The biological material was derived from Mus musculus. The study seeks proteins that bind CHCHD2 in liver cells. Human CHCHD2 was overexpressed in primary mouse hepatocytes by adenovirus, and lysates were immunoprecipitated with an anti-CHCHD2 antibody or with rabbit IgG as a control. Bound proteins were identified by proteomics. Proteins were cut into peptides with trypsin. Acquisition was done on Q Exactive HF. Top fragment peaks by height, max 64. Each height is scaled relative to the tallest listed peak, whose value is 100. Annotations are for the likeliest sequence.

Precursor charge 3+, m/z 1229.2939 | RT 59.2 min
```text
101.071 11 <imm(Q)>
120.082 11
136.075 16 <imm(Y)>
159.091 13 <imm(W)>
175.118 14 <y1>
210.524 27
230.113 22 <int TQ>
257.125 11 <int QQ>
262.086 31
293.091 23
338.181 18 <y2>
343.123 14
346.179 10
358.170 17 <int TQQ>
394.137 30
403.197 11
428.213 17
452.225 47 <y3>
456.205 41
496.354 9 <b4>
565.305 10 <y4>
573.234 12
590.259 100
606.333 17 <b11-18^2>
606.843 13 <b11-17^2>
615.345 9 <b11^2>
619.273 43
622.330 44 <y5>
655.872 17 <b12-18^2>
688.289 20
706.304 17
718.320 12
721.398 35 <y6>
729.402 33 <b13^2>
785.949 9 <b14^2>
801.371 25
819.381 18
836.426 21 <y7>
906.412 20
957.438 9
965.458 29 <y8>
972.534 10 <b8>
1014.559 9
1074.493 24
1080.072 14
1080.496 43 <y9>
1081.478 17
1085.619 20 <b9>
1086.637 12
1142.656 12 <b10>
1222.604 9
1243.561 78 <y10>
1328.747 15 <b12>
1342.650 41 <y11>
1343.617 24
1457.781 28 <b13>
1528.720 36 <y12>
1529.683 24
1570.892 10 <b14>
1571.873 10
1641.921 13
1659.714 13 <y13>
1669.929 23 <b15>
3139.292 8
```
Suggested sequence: ILLRPDTYIGSVELVTQQMWVYDEDVGINYR [near certain, 99%]
Modifications: none
Monoisotopic mass: 3684.8498 Da
Precursor error: +2.7 ppm
Share of listed intensity explained: 53%
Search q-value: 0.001
Protein: DNA topoisomerase 2-alpha (Top2a, Q01320)
Protein positions: 42-72
Neutral mass: 3684.860 Da
Specificity: one end was not made by the enzyme
Order not shown by the fragments: I1-R4, P5-Y8, T16-Q18